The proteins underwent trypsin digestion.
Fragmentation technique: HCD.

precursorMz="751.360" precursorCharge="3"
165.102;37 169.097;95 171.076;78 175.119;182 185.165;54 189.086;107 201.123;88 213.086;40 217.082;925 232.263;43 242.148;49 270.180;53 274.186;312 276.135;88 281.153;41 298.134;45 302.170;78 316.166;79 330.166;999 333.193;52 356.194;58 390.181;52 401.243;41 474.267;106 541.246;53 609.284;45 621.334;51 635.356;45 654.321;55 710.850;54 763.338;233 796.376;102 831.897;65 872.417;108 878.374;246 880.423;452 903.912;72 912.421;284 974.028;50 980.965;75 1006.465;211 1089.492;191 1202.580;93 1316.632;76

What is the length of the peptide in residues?
A total of 19 residues.

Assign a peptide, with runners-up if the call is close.
1) TDLVPAFQNLM[+15.9949]KDC[+57.0215]EAEVR | 0.99

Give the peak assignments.
169.097 [int PA]; 175.119 [y1]; 189.086 [a2]; 217.082 [b2]; 274.186 [y2]; 276.135 [int FQ]; 302.170 [a3]; 316.166 [int PAF]; 330.166 [b3]; 356.194 [int QNL]; 474.267 [y4]; 763.338 [y6]; 878.374 [y7]; 880.423 [y15-CH4SO++]; 903.912 [y15-NH3++]; 912.421 [y15++]; 1006.465 [y8]; 1089.492 [y9-CH4SO]; 1202.580 [y10-CH4SO]; 1316.632 [y11-CH4SO]